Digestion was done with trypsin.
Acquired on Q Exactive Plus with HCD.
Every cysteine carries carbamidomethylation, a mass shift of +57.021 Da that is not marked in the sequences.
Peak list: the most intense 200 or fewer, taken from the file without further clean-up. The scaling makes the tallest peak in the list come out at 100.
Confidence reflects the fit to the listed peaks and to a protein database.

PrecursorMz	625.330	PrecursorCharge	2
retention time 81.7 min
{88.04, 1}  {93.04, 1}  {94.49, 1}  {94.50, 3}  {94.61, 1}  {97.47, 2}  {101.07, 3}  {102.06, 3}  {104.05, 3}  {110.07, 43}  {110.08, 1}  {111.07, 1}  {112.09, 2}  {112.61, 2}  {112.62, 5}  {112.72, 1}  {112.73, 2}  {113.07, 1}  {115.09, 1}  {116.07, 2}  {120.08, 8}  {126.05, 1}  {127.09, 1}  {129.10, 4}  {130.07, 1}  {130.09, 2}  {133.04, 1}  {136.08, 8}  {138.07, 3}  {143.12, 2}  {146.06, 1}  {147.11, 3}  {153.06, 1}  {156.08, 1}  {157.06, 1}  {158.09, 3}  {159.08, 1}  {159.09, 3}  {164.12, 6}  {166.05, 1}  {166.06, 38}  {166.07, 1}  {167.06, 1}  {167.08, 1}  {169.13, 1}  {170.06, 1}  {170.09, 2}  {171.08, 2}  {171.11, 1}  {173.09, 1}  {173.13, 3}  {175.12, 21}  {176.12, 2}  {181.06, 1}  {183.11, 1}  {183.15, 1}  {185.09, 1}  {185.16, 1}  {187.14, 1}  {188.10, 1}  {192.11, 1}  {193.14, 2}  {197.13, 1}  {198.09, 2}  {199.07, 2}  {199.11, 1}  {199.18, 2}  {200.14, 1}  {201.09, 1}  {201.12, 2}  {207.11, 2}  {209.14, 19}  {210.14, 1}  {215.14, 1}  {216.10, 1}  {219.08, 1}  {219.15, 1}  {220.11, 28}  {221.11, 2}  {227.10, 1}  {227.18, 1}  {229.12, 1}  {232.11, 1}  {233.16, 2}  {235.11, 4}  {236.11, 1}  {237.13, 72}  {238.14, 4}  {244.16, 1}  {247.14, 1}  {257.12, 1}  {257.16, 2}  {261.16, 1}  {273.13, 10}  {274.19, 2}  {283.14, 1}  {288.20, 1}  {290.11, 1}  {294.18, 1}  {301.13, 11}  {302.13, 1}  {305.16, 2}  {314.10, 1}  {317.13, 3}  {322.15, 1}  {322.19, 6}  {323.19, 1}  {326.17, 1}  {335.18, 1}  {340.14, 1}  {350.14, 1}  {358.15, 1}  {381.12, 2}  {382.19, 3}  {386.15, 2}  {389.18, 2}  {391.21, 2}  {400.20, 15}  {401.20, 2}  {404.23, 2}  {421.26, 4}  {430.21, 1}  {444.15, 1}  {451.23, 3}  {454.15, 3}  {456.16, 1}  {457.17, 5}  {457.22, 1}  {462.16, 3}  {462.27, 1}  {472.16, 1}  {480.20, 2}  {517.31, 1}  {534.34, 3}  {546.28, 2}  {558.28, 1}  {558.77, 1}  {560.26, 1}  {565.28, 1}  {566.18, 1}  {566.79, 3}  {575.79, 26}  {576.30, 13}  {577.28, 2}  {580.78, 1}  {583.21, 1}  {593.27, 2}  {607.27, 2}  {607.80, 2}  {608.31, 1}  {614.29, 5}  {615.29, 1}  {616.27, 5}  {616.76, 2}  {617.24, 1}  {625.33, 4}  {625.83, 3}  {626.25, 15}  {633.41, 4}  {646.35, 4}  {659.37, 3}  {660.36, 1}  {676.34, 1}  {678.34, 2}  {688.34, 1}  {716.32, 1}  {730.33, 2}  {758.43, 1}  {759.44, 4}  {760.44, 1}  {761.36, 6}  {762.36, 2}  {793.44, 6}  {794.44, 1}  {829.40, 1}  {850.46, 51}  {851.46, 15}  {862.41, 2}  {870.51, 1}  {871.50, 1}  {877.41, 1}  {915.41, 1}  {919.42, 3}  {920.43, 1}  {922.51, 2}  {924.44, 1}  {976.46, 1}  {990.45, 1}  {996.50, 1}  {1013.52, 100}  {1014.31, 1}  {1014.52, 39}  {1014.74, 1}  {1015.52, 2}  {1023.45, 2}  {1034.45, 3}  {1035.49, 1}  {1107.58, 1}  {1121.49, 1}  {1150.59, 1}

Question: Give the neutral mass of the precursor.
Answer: Evaluating 2 × (m/z − 1.00728) gives 1248.645 Da.

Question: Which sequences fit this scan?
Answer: VHYGCVIFVR - high

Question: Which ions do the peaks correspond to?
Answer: y1 (175.12), y2 (274.19), y3 (421.26), y4 (534.34), y5 (633.41), y6 (793.44), y7 (850.46), y8 (1013.52), y9^2 (575.79), b2 (237.13), b3 (400.20), b4 (457.22), b5 (617.24), b6 (716.32), b7 (829.40), b8 (976.46), y1-NH3 (158.09), y2-NH3 (257.16), y3-NH3 (404.23), y4-NH3 (517.31), y8-NH3 (996.50), b3-H2O (382.19), a2 (209.14), parent^2 (625.33), int FV-CO (219.15), int IF-CO (233.16), int FV (247.14), int IF (261.16), int HY-CO (273.13), int HY (301.13), int GCV (317.13), int HYG (358.15), int YGC (381.12), int GCVI (430.21), imm. H (110.07), imm. R-NH3 (112.09), imm. F (120.08), imm. C(cam) (133.04), imm. Y (136.08), imm. H+i (111.07), y1+i (176.12), a2+i (210.14), b2+i (238.14), int HY+i (302.13), b3+i (401.20), y9^2+i (576.30), parent^2+i (625.83), y6+i (794.44), y7+i (851.46), y8+i (1014.52), y8+2i (1015.52)

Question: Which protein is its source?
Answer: Vesicular glutamate transporter 1 (Slc17a7, Q3TXX4), residues 167 to 176 (shared; other genes: 1).

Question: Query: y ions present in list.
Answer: y1, y2, y3, y4, y5, y6, y7, y8 and y9.

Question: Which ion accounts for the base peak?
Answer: m/z 1013.52 represents y8, namely the last 8 residues (YGCVIFVR), charge 1+.